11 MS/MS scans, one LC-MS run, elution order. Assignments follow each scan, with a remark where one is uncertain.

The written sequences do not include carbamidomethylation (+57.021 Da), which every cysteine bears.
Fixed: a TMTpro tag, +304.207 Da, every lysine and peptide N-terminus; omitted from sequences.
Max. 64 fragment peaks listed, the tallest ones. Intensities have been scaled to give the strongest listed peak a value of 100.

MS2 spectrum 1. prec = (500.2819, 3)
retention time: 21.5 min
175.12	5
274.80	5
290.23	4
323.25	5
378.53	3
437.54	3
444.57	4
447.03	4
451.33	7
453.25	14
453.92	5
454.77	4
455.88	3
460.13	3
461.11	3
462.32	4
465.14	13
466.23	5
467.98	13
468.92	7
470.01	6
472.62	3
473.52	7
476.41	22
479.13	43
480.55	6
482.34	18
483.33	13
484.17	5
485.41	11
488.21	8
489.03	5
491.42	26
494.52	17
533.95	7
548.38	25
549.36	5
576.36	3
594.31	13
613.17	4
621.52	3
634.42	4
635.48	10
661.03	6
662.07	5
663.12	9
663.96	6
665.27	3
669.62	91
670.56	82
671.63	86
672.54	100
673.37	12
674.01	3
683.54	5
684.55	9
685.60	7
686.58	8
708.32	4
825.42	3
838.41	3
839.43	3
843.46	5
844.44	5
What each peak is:
451.33	y_1 +K
548.38	y_2 +P
453.25	y_5++ +NSR
465.14	b_1 +C
594.31	b_2 +E
708.32	b_3 +N
476.41	b_5++ +SR
686.58	y_3-H2O
494.52	precursor-H2O+++
466.23	b_1 iso1
549.36	y_2 iso1
Possible sequences:
1. CENSRPK | 0.55
2. another sequence or form | 0.45

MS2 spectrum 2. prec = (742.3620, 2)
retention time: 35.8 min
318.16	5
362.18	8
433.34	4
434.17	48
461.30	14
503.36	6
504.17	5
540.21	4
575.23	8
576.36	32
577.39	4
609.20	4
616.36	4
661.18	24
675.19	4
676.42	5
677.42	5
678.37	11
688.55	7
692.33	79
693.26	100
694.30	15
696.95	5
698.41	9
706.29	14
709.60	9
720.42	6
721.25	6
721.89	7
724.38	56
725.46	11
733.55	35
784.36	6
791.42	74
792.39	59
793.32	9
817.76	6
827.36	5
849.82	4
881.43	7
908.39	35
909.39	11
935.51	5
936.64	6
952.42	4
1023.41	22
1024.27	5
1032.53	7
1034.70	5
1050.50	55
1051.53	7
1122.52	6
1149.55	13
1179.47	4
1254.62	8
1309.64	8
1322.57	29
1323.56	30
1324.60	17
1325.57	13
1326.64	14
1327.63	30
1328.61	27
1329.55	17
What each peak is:
434.17	y_3 +VCR
693.26	y_6 +SGN(deam)
909.39	y_8 +TD
1023.41	y_9 +N
1122.52	y_10 +V
362.18	b_1 +G
461.30	b_2 +V
575.23	b_3 +N
676.42	b_4 +T
791.42	b_5 +D
935.51	b_7 +SG
1050.50	b_8 +N(deam)
1149.55	b_9 +V
1309.64	b_10 +C
318.16	y_2-NH3
675.19	y_6-H2O
1032.53	b_8-H2O
433.34	a_2
733.55	precursor-H2O++
694.30	y_6 iso1
1024.27	y_9 iso1
1051.53	b_8 iso1
Possible sequences:
1. GVNTDSGN(deam)VCR | 0.70
2. GVN(deam)TDSGNVCR | 0.30

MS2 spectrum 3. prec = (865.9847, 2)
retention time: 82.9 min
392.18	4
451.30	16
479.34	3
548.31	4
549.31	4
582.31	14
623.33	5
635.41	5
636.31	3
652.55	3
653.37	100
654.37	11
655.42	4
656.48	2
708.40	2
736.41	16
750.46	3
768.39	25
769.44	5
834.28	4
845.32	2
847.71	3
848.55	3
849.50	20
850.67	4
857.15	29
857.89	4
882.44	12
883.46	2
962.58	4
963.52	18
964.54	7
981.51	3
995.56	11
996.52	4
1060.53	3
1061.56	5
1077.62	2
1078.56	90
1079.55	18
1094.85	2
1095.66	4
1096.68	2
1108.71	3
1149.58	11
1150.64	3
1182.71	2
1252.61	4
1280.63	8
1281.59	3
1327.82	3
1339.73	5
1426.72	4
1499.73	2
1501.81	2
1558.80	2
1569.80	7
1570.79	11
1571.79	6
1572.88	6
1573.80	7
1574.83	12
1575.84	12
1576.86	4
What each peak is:
582.31	y_2 +MK
653.37	y_3 +A
768.39	y_4 +N(deam)
882.44	y_5 +N
995.56	y_6 +L
1108.71	y_7 +L
1339.73	y_10 +SGS
392.18	b_1 +S
479.34	b_2 +S
623.33	b_4 +GS
736.41	b_5 +L
849.50	b_6 +L
963.52	b_7 +N
1078.56	b_8 +N(deam)
1149.58	b_9 +A
1280.63	b_10 +M
635.41	y_3-H2O
750.46	y_4-H2O
1060.53	b_8-H2O
1061.56	b_8-NH3
708.40	a_5
451.30	y_1 or a_2
857.15	precursor-H2O++
654.37	y_3 iso1
769.44	y_4 iso1
850.67	b_6 iso1
883.46	y_5 iso1
964.54	b_7 iso1
996.52	y_6 iso1
1079.55	b_8 iso1
1150.64	b_9 iso1
1281.59	b_10 iso1
Possible sequences:
1. SSGSLLNN(deam)AMK | 0.99
Chemical formula: C61[13C]14H129N15[15N]4O24S; Share of listed intensity explained: 77%; Cleavages seen: 9 of 10

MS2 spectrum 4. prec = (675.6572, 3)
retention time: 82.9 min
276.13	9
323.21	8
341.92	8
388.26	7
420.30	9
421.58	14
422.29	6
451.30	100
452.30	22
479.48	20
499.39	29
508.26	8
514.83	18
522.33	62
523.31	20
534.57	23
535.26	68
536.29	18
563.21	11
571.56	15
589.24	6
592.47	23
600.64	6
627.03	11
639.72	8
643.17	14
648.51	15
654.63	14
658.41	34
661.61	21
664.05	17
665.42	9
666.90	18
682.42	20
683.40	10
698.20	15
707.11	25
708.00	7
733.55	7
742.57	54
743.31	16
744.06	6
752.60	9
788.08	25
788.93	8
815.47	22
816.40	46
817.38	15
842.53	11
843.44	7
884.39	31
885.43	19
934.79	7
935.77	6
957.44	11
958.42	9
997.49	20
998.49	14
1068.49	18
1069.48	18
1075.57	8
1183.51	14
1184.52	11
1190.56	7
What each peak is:
451.30	y_1 +K
522.33	y_2 +A
682.42	y_3 +C
341.92	y_3++
842.53	y_4 +C
957.44	y_5 +D
514.83	y_6++ +A
571.56	y_7++ +L
420.30	b_1 +D
535.26	b_2 +N(deam)
698.20	b_3 +Y
884.39	b_5 +GE
997.49	b_6 +L
499.39	b_6++
1068.49	b_7 +A
1183.51	b_8 +D
592.47	b_8++
752.60	b_10++ +CC
788.08	b_11++ +A
743.31	b_10-H2O++
452.30	y_1 iso1
523.31	y_2 iso1
536.29	b_2 iso1
683.40	y_3 iso1
843.44	y_4 iso1
885.43	b_5 iso1
998.49	b_6 iso1
1184.52	b_8 iso1
Possible sequences:
1. DN(deam)YGELADCCAK | 0.99
Chemical formula: C72[13C]14H135N17[15N]4O30S2; Share of listed intensity explained: 55%; Cleavages seen: 10 of 11

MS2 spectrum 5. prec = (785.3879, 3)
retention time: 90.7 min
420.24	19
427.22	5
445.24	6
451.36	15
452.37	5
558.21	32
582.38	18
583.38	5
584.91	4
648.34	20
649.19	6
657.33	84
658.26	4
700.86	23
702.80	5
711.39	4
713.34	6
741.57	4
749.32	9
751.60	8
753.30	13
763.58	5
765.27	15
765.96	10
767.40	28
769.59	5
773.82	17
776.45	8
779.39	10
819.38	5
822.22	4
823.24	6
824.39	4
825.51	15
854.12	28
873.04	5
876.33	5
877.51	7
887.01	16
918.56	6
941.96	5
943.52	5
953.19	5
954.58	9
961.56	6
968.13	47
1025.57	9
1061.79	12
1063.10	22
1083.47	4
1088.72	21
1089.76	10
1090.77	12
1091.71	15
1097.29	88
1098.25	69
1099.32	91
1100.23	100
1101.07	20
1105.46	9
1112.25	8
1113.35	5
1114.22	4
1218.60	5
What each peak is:
451.36	y_1 +K
582.38	y_2 +M
711.39	y_3 +E
825.51	y_4 +N
954.58	y_5 +E
1105.46	y_6 +E(na)
1218.60	y_7 +I
702.80	y_9++ +SV
854.12	y_12++ +MGN
918.56	y_13++ +E
968.13	y_14++ +V
420.24	b_1 +D
648.34	b_3 +VE
779.39	b_4 +M
700.86	b_10++
765.27	b_11++ +E
887.01	b_13++ +NE
943.52	b_14-H2O++
452.37	y_1 iso1
583.38	y_2 iso1
649.19	b_3 iso1
Possible sequences:
1. DVEMGNSVIEENEMK with a sodium ion in place of a proton (+21.982 Da) (unlocalised) | 0.90

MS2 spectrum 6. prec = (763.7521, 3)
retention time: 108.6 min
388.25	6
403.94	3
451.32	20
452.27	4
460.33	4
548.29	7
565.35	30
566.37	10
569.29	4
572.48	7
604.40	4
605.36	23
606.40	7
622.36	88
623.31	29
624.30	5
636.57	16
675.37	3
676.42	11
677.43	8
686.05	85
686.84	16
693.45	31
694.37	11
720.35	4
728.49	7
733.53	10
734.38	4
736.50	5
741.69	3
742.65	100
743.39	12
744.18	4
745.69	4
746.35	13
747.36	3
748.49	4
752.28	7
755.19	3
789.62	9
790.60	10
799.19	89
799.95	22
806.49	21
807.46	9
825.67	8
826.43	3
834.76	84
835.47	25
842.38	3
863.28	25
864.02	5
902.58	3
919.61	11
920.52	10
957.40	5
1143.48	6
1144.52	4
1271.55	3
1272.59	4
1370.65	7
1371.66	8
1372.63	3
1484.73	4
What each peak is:
451.32	y_1 +K
565.35	y_2 +N
622.36	y_3 +G
693.45	y_4 +A
806.49	y_5 +L
403.94	y_5++
919.61	y_6 +I
460.33	y_6++
569.29	b_2 +TY
842.38	b_4 +SW
957.40	b_5 +D
1143.48	b_7 +N(deam)A
572.48	b_7++
1271.55	b_8 +Q
636.57	b_8++
1370.65	b_9 +V
686.05	b_9++
742.65	b_10++ +I
799.19	b_11++ +L
834.76	b_12++ +A
863.28	b_13++ +G
548.29	y_2-NH3
604.40	y_3-H2O
605.36	y_3-NH3
675.37	y_4-H2O
676.42	y_4-NH3
902.58	y_6-NH3
733.53	b_10-H2O++
452.27	y_1 iso1
566.37	y_2 iso1
606.40	y_3-NH3 iso1
623.31	y_3 iso1
694.37	y_4 iso1
807.46	y_5 iso1
1144.52	b_7 iso1
Possible sequences:
1. TYSWDN(deam)AQVILAGNK | 0.95
Chemical formula: C91[13C]14H163N21[15N]4O31; Share of listed intensity explained: 78%; Cleavages seen: 11 of 14

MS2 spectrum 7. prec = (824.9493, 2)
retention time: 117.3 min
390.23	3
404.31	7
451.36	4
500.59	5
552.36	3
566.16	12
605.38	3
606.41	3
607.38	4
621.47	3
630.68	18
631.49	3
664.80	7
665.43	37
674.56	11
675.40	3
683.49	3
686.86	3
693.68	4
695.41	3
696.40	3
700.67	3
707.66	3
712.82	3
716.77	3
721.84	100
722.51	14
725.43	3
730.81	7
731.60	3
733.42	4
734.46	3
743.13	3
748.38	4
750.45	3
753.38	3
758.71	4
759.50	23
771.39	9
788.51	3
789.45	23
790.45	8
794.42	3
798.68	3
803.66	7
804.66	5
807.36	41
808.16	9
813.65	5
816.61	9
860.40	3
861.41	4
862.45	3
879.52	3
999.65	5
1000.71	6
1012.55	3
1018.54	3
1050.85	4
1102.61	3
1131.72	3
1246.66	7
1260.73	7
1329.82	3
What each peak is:
390.23	y_4
860.40	y_8
404.31	b_1 +V
789.45	b_5
999.65	b_7 +PI
771.39	b_5-H2O
1329.82	b_10-NH3
790.45	b_5 iso1
Possible sequences:
1. VLASNPIMESIGN | 0.70
2. another sequence or form | 0.30

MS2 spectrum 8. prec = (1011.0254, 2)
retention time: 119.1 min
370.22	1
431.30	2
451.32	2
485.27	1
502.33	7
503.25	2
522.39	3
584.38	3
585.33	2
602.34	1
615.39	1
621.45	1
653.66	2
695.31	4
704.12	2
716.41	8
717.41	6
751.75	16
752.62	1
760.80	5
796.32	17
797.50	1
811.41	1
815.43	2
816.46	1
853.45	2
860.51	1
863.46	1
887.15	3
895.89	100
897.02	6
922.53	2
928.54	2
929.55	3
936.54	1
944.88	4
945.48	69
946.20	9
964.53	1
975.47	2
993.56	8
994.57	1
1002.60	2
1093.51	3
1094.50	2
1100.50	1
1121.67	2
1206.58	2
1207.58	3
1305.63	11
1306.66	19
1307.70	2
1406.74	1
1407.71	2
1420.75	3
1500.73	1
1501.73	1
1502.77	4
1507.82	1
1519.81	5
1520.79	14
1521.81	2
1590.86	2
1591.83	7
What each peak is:
431.30	y_4
502.33	y_5 +A
615.39	y_6 +L
716.41	y_7 +T
1093.51	b_7
1206.58	b_8 +L
1305.63	b_9 +V
1406.74	b_10 +T
1519.81	b_11 +L
1590.86	b_12 +A
1502.77	b_11-NH3
503.25	y_5 iso1
1094.50	b_7 iso1
Possible sequences:
1. NEEDATELVTLAQAVN | 0.90
Chemical formula: C79[13C]7H142N20[15N]2O33; Share of listed intensity explained: 13%; Cleavages seen: 6 of 15

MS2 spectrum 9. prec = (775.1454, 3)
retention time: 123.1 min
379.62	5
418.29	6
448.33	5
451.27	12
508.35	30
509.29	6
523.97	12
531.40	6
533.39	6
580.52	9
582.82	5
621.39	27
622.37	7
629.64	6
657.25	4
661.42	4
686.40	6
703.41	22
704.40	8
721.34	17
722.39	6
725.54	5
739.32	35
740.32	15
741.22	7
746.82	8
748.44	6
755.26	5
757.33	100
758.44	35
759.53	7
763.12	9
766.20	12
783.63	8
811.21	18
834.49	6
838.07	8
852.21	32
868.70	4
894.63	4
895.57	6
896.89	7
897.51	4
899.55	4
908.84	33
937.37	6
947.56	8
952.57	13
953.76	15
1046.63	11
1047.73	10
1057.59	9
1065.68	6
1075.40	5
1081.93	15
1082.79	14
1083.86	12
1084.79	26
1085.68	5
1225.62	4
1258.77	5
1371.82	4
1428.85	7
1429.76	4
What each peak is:
451.27	y_1 +K
508.35	y_2 +G
621.39	y_3 +L
758.44	y_4 +H
895.57	y_5 +H
448.33	y_5++
952.57	y_6 +G
1065.68	y_7 +L
533.39	y_7++
582.82	y_8++ +V
811.21	y_12++
868.70	y_13++ +N(deam)
953.76	y_15++ +LG
418.29	b_1 +L
531.40	b_2 +L
703.41	b_4 +GN(deam)
834.49	b_5 +M
947.56	b_6 +I
1046.63	b_7 +V
523.97	b_7++
580.52	b_8++ +I
1258.77	b_9 +V
1371.82	b_10 +L
1428.85	b_11 +G
783.63	b_12++ +H
852.21	b_13++ +H
908.84	b_14++ +L
899.55	b_14-H2O++
509.29	y_2 iso1
622.37	y_3 iso1
704.40	b_4 iso1
759.53	y_4 iso1
1429.76	b_11 iso1
Possible sequences:
1. LLGN(deam)MIVIVLGHHLGK | 0.98
Chemical formula: C95[13C]14H185N23[15N]4O25S; Share of listed intensity explained: 51%; Cleavages seen: 15 of 15

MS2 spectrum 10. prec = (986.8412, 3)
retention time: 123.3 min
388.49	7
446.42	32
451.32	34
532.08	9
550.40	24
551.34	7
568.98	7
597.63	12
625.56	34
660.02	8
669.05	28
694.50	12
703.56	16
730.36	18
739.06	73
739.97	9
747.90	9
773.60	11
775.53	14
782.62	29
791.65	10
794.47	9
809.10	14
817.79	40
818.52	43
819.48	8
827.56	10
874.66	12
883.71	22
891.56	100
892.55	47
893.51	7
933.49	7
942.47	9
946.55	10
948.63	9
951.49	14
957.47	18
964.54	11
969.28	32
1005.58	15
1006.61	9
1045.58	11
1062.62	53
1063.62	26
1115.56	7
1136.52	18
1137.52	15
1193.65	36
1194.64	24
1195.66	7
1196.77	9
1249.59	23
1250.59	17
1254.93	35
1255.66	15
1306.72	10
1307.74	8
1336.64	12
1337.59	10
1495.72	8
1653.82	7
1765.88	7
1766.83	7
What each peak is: none
Possible sequences: not identified

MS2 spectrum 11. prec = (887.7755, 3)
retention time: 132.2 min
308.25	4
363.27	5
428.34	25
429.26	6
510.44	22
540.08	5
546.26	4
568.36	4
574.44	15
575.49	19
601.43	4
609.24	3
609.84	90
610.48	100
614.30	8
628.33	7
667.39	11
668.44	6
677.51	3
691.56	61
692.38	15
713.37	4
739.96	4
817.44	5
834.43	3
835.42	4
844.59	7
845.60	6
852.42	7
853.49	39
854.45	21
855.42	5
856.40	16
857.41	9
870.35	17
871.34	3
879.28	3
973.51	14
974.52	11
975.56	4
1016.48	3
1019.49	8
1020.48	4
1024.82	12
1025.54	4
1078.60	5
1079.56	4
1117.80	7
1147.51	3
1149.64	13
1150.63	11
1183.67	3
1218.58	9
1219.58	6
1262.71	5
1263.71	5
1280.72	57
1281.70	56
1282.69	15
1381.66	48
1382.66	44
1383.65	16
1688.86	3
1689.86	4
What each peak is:
428.34	y_4
614.30	y_6 +GE
713.37	y_7 +V
973.51	y_9 +PY
1183.67	y_11 +PL
1280.72	y_12 +P
628.33	b_2 +YC
856.40	b_4 +PM
1019.49	b_5 +Y
510.44	b_5++
1147.51	b_6 +Q
574.44	b_6++
1218.58	b_7 +A
609.84	b_7++
1381.66	b_8 +Y
691.56	b_8++
1688.86	b_11 +PPL
1024.82	b_14++ +PYV
1117.80	b_16++ +GE
1262.71	y_12-H2O
429.26	y_4 iso1
857.41	b_4 iso1
974.52	y_9 iso1
1020.48	b_5 iso1
1219.58	b_7 iso1
1281.70	y_12 iso1
1382.66	b_8 iso1
Possible sequences:
1. YCPMYQAYPPLPYVGEPQAL | 0.99
Chemical formula: C119[13C]7H182N24[15N]2O33S2; Share of listed intensity explained: 59%; Cleavages seen: 11 of 19

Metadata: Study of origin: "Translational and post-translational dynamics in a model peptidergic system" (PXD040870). In terms of species, the sample is from Rattus norvegicus. Protein digestion was performed with trypsin. Spectra were recorded on Orbitrap Fusion Lumos using CID fragmentation. Fragment tolerance: 0.5 m/z.